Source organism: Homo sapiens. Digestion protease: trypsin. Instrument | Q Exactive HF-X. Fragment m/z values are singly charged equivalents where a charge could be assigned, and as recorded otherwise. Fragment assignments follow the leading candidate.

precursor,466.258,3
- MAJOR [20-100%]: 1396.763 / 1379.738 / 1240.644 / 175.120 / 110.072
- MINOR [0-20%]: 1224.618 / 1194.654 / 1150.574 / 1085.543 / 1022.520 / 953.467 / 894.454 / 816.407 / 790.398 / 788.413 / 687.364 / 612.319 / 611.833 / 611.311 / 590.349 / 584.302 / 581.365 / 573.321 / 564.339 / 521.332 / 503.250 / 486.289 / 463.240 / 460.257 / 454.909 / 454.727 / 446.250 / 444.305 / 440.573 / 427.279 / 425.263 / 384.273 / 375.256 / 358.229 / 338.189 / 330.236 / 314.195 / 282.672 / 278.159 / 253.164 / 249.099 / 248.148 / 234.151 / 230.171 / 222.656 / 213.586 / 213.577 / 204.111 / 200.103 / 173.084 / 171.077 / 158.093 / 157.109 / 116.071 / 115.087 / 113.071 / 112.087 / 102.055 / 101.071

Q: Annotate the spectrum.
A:
  175.120 y1 +R
  444.305 y3 +LR
  222.656 y3++
  581.365 y4 +H
  358.229 b1 +[+229.1629]-Q
  486.289 b2 +Q
  573.321 b3 +S
  687.364 b4 +N
  816.407 b5 +E
  953.467 b6 +H
  611.833 b8++ +LR
  157.109 y1-H2O
  158.093 y1-NH3
  314.195 y2-NH3
  427.279 y3-NH3
  564.339 y4-NH3
  282.672 y4-NH3++
  894.454 y7-NH3
  1022.520 y8-NH3
  330.236 a1
  788.413 a5
  460.257 p-H2O+++
  1396.763 p
  101.071 imm Q
  102.055 imm E
  110.072 imm H
  112.087 imm R-NH3
  230.171 tag ion

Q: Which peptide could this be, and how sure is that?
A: {"[+229.1629]-QQSNEHLRR": 0.99}

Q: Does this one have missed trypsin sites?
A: Number missed: 1, directly after R8.

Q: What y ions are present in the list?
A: y1, y3 and y4.